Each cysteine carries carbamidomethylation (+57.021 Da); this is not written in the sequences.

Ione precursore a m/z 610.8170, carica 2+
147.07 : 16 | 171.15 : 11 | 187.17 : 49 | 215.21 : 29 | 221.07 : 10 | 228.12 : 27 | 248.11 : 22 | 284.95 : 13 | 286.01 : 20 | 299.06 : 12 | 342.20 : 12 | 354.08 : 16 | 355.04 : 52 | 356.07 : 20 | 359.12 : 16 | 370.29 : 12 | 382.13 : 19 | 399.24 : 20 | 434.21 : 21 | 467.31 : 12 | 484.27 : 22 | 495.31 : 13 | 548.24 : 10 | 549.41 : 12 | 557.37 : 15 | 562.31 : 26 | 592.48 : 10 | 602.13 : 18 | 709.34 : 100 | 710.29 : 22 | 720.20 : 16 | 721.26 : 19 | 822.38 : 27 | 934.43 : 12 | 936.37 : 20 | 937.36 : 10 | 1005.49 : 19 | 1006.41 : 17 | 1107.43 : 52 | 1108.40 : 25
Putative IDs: {"IGNNIFQGETK": "high"}
Matched intensity: 57%
Bond coverage: 9 of 10
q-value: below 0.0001
Protein match: Fusobacterium membrane protein (HMPREF0389_01382, D6GTE4)
Residues: 309-319
Taxon: Filifactor alocis
Order taken from the database: G8-E9
Labelled peaks:
- y1, 147.07
- b2, 171.15
- y2, 248.11
- y6++, 355.04
- y3-H2O, 359.12
- b4-NH3, 382.13
- b4, 399.24
- y4, 434.21
- a5, 484.27
- b5-NH3, 495.31
- y5, 562.31
- y6, 709.34
- y6 13C, 710.29
- y7, 822.38
- y8, 936.37
- y8 13C, 937.36
- y10, 1107.43
- y10 13C, 1108.40

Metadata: The sample analysed here came from Filifactor alocis. Proteolytic enzyme: trypsin. Fragmentation was carried out by HCD, with Orbitrap Fusion as the instrument. The fragment scans are low resolution (about ±0.5 m/z).